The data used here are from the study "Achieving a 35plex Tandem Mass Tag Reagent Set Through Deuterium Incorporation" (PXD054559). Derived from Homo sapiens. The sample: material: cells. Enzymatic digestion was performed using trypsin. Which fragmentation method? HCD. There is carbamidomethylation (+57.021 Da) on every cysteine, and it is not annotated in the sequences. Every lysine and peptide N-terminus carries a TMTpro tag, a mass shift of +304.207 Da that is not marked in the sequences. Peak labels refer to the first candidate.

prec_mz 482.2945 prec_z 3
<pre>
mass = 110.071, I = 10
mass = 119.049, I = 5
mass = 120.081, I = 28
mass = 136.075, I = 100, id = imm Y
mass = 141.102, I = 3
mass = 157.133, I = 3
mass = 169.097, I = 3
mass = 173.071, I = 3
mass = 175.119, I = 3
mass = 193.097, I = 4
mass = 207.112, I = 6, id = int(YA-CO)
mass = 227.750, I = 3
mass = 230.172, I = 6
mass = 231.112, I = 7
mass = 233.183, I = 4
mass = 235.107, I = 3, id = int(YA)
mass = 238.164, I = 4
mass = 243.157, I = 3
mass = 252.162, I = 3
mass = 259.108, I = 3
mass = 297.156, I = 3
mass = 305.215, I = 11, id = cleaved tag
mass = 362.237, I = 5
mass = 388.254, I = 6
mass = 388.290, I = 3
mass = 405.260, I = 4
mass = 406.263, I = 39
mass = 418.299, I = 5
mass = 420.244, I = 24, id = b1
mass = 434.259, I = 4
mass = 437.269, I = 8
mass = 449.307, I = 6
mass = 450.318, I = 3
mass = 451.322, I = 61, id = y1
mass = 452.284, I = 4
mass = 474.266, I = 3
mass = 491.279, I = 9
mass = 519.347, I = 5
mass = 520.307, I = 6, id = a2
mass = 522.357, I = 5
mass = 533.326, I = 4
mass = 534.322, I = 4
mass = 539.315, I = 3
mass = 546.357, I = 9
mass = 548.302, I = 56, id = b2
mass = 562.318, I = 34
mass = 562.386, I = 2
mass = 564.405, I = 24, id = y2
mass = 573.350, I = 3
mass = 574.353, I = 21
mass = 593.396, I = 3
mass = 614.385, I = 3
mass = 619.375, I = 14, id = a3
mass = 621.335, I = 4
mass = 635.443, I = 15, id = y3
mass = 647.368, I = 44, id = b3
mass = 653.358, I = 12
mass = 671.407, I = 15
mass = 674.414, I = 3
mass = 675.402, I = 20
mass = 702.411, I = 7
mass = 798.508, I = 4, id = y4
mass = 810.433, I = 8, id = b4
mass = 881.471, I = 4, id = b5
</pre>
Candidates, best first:
1. DQVYALK (confident)
Modifications: only the fixed ones
Error: +2.4 ppm
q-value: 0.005
Observed mass: 1443.862 Da
Order not fixed by the main ion series: none